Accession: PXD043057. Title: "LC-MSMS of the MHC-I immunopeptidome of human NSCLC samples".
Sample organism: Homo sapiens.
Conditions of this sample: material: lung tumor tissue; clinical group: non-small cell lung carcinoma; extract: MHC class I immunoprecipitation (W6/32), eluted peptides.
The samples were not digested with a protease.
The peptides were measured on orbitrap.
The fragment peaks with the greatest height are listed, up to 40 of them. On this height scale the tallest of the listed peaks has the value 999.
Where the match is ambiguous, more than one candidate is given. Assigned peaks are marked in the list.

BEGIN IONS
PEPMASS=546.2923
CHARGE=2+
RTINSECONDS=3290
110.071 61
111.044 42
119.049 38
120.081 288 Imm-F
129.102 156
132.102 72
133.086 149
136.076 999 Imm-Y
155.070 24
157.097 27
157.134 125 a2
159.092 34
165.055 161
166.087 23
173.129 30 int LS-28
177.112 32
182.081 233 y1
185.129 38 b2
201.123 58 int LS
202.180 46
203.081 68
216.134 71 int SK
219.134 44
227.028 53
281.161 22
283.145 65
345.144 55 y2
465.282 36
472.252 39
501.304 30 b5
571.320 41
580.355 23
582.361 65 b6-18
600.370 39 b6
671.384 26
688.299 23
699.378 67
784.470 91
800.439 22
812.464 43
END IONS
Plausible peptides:
* ALSKTVFYY, high, 99%
Modifications: none
Calculated mass: 1090.5699 Da
Precursor mass error: +0.1 ppm
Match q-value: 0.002
Observed mass: 1090.570 Da